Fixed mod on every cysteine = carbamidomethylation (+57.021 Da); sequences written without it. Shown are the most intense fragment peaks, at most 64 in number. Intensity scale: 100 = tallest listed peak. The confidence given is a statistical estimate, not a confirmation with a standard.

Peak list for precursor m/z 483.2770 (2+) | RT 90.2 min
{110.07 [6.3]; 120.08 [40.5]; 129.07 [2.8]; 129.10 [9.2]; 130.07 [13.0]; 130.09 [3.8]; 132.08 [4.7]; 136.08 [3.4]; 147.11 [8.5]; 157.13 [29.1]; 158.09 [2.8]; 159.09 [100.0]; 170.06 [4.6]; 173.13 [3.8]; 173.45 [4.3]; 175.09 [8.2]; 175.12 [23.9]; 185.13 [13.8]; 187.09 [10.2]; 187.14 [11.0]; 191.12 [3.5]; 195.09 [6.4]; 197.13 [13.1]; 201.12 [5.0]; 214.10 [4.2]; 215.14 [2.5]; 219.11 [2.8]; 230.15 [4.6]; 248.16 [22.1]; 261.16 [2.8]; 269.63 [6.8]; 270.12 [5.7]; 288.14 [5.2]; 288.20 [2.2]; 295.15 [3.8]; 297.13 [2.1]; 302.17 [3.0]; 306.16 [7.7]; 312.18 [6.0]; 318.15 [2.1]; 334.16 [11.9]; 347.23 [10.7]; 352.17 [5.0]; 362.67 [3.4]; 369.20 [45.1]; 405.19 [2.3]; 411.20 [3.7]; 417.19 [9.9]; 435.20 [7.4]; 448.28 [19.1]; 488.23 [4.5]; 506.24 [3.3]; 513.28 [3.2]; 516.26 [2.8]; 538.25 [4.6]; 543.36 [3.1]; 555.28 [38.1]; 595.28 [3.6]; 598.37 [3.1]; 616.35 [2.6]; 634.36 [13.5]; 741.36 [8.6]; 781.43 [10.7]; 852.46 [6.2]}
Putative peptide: LAFWTVTK, high, 99%
Mods: none; Molecular formula: C48H72N10O11; Theoretical neutral mass: 964.5382 Da; Precursor mass error: +1.3 ppm; Cleavages seen: 7 of 7; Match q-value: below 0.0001; Measured neutral mass: 964.539 Da
Peak assignments: 147.11 [y1]; 248.16 [y2]; 347.23 [y3]; 448.28 [y4]; 634.36 [y5]; 781.43 [y6]; 852.46 [y7]; 185.13 [b2]; 129.10 [y1-H2O]; 130.09 [y1-NH3]; 230.15 [y2-H2O]; 616.35 [y5-H2O]; 157.13 [a2]; 173.13 [internal-TV-CO]; 191.12 [internal-AF-CO]; 201.12 [internal-TV]; 219.11 [internal-AF]; 270.12 [internal-WT-H2O]; 288.14 [internal-WT]; 302.17 [internal-TVT]; 306.16 [internal-FW-CO]; 334.16 [internal-FW]; 405.19 [internal-AFW]; 417.19 [internal-FWT-H2O]; 435.20 [internal-FWT]; 506.24 [internal-AFWT]; 120.08 [imm. F]; 159.09 [imm. W]

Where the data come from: The origin of the sample is Fusobacterium nucleatum subsp. nucleatum ATCC 23726. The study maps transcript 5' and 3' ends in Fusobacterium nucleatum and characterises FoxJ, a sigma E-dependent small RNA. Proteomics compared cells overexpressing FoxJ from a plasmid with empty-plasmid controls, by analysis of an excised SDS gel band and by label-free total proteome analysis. The proteins had been digested by trypsin. The spectra come from Orbitrap Fusion, and fragmentation was by HCD.